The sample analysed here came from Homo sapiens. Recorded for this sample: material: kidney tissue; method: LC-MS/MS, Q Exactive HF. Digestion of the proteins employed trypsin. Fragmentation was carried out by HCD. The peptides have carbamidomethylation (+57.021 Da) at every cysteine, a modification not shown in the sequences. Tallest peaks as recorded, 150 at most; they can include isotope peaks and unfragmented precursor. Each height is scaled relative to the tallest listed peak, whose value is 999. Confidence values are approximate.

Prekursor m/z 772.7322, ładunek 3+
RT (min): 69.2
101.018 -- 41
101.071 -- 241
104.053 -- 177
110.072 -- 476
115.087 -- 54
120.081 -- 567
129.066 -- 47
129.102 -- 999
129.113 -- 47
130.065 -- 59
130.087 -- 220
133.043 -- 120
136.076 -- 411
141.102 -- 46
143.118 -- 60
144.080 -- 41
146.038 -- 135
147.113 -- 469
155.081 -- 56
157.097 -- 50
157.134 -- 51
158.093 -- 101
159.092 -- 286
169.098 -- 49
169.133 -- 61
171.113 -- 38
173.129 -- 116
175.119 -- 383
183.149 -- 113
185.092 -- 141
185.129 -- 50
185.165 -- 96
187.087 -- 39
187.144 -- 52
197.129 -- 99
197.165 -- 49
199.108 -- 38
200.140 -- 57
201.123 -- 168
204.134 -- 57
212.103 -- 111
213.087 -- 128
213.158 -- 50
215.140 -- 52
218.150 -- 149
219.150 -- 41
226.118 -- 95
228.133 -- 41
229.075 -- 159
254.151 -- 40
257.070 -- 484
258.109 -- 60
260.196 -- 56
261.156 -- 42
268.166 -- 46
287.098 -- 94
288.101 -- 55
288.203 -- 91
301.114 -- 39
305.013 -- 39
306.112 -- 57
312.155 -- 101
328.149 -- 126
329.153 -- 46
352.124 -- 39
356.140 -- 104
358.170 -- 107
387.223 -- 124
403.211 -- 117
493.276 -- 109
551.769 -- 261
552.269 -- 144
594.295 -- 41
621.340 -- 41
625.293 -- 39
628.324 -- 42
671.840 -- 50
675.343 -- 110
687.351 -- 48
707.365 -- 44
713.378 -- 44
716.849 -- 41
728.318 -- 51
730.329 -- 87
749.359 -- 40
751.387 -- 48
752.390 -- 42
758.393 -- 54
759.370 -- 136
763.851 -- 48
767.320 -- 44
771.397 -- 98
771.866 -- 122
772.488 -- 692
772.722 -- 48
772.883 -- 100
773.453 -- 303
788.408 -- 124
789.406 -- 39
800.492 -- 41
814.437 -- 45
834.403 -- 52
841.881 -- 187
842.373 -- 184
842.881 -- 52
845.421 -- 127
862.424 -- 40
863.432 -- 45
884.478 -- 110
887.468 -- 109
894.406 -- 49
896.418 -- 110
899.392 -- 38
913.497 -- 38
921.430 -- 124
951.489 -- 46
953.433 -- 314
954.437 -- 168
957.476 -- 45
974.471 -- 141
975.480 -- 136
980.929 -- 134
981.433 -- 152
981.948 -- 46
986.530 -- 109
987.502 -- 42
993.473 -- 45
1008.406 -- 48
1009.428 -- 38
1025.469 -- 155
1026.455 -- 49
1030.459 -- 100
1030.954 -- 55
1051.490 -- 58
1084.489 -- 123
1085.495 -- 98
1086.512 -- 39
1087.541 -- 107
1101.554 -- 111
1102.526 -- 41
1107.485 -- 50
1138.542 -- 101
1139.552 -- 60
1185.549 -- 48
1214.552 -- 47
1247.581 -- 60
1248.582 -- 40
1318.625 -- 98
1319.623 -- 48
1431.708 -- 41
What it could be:
1. KIDGQQTIIACIESHQFQAK isolated at M+1 (confidence 0.90)
PTMs: only the fixed ones
Calculated monoisotopic mass: 2314.1740 Da
Bonds covered: 13 of 19
Protein's organism: Homo sapiens
Residues whose order the peaks leave open: K1-G4, Q6-I8, F17-Q18
Interpreted peaks: 147.113 y1 | 218.150 y2 | 493.276 y4 | 621.340 y5 | 758.393 y6 | 845.421 y7 | 974.471 y8 | 1087.541 y9 | 1247.581 y10 | 1318.625 y11 | 1431.708 y12 | 887.468 y15++ | 951.489 y16++ | 884.478 b8 | 129.102 y1-H2O | 130.087 y1-NH3 | 200.140 y2-H2O | 201.123 y2-NH3 | 199.108 b4-NH3++ | 301.114 int. DGQ | 358.170 int. QQT | 101.071 Imm-Q | 110.072 Imm-H | 120.081 Imm-F | 133.043 Imm-C(cam) | 975.480 y8 13C | 1248.582 y10 13C | 1319.623 y11 13C